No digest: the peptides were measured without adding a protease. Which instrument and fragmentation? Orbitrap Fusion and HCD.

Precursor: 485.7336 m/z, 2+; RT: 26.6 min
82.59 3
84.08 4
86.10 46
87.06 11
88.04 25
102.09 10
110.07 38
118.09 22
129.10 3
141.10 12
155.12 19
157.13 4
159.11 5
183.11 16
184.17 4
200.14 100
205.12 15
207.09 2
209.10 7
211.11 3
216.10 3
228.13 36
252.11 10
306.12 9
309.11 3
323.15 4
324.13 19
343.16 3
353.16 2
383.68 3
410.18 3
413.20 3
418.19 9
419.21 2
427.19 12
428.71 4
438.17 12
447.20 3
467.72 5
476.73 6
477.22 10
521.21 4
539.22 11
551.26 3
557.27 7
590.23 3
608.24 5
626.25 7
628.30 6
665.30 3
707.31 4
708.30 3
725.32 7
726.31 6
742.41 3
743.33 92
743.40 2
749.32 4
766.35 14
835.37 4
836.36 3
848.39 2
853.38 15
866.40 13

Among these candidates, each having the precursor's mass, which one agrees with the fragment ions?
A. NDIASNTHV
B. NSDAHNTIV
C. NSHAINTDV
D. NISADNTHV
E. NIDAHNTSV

Answer: E
b and y ion matches: 7 for A, 4 for B, 5 for C, 6 for D and 14 for E.

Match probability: 0.99
Peak labels: 86.10 -> imm L/I, 87.06 -> a1, 88.04 -> imm D, 110.07 -> imm H, 118.09 -> y1, 200.14 -> a2, 205.12 -> y2, 209.10 -> AH internal, 211.11 -> b2-NH3, 216.10 -> NT internal, 228.13 -> b2, 252.11 -> HN internal, 323.15 -> AHN internal, 324.13 -> DAH internal, 343.16 -> b3, 353.16 -> HNT internal, 383.68 -> b7^2+, 418.19 -> b8-H2O^2+, 427.19 -> b8^2+, 428.71 -> y8^2+, 438.17 -> DAHN internal, 476.73 -> parent-H2O^2+, 477.22 -> parent-NH3^2+, 551.26 -> b5, 557.27 -> y5, 628.30 -> y6, 665.30 -> b6, 725.32 -> y7-H2O, 726.31 -> y7-NH3, 743.33 -> y7, 749.32 -> b7-NH3, 766.35 -> b7, 835.37 -> b8-H2O, 836.36 -> b8-NH3, 853.38 -> b8